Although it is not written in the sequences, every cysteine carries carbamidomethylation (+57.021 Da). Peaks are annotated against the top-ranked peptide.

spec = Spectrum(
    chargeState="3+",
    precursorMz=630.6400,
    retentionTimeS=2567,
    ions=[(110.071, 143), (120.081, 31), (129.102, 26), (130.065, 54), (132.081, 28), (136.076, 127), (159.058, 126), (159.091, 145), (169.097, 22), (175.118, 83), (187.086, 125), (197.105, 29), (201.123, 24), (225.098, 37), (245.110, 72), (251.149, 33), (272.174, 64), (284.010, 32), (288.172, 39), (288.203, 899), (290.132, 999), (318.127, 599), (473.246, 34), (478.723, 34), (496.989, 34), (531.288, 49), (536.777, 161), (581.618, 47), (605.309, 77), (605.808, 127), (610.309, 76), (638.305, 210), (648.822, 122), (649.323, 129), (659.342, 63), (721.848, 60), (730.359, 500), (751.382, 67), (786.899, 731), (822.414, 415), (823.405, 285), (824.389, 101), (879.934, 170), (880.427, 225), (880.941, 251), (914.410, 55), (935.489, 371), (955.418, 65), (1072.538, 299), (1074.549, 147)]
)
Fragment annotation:
- 110.07: imm H
- 136.08: imm Y
- 159.09: imm W
- 175.12: y(1)
- 225.10: int SH
- 251.15: int HI
- 288.20: y(2)
- 290.13: a(2)
- 318.13: b(2)
- 531.29: y(4)
- 536.78: y(8)(2+)
- 605.31: y(9)(2+)
- 648.82: y(10)(2+)
- 649.32: y(10)(2+) isotope
- 659.34: y(5)
- 721.85: y(11)-NH3(2+)
- 730.36: y(11)(2+)
- 786.90: y(12)(2+)
- 822.41: y(6)
- 879.93: y(13)(2+)
- 935.49: y(7)
- 955.42: b(7)
- 1072.54: y(8)
Assignment: MWIYSHHIYQQDLR
P(correct): 90%
Other candidates: nothing close
Modified residues: none | Formula: C87H124N24O22S | Theoretical neutral mass: 1888.9043 Da | Precursor mass error: -3.2 ppm | Protein match: RWD domain-containing protein 2A (RWDD2A, Q9UIY3) | Position in protein: 158-171 | Organism: Homo sapiens | Stretches of unproven order: Q11-D12

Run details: The origin of the sample is Homo sapiens. Cleaved with trypsin. The fragments were produced by HCD.